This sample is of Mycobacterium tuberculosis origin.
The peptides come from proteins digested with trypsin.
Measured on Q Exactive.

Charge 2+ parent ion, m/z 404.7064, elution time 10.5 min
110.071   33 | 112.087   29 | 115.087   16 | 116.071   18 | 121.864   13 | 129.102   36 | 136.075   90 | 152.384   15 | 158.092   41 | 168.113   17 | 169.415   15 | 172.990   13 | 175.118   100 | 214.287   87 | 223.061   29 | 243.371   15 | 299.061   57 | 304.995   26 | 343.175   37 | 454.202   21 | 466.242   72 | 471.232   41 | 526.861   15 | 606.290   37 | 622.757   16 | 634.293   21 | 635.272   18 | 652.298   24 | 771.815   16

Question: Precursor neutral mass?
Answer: Neutral mass: 807.398 Da; formula: (m/z − 1.00728) × 2.

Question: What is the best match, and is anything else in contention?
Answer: RADGAYR
Confidence: high
Lower-ranked matches: none close

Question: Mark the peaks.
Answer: imm(R-17) at 112.087, imm(Y) at 136.075, y1-17 at 158.092, y1 at 175.118, b3 at 343.175, b5-17 at 454.202, y4 at 466.242, b5 at 471.232, b6 at 634.293, y6-17 at 635.272, y6 at 652.298

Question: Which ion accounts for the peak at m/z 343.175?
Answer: m/z 343.175 represents b3, namely the first 3 residues (RAD), charge 1+.

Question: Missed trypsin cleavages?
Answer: Missed cleavage count: 1; located after R1.

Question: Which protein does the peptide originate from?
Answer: Citrate lyase subunit beta-like protein (citE, P9WPE1), residues 150 to 156.